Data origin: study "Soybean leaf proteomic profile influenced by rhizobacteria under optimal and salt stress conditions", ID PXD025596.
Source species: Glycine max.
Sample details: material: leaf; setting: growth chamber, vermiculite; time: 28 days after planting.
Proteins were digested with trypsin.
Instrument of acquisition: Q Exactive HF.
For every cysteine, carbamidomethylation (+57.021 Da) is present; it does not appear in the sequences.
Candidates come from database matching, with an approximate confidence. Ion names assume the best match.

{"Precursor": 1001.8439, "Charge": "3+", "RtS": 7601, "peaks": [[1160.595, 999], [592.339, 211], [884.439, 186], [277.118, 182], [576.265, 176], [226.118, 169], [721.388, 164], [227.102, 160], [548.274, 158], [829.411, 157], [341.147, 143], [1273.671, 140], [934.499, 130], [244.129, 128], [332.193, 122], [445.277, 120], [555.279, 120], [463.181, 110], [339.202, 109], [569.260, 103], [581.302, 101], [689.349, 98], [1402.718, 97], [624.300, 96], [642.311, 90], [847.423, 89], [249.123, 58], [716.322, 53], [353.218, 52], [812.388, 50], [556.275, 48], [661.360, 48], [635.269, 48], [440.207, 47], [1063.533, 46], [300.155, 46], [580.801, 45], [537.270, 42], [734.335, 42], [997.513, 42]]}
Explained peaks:
332.193: y3 +GQK
445.277: y4 +L
592.339: y5 +F
721.388: y6 +E
934.499: y8 +NV
1063.533: y9 +E
1160.595: y10 +P
580.801: y10(2+)
1273.671: y11 +I
1402.718: y12 +E
277.118: b2 +FE
463.181: b4 +EG
576.265: b5 +I
689.349: b6 +I
847.423: b8 +GT
829.411: b8-H2O
249.123: a2
548.274: a5
226.118: internal PQ
227.102: internal PE
300.155: internal EGI
339.202: internal PQL
341.147: internal PEN
555.279: internal PQLTD
642.311: internal PQLTDS
716.322: internal PENVEF
First choice: FEEGIIGTPQLTDSLEIPENVEFLGQK
Confidence: firm, 99%
Formula: C135H211N31O46 | Calculated monoisotopic mass: 3002.5124 Da | Mass error: -0.9 ppm | Intensity explained: 79% | Cleavages seen: 14 of 26 | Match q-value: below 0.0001 | Source protein: Plastid lipid-associated protein/fibrillin conserved domain-containing protein (LOC100806895, I1MFL4) | Residues: 205-231 | Neutral mass: 3002.510 Da | Residues whose order the peaks leave open: F1-E2, E3-G4, G7-T8, P9-L15, N20-V21, G25-K27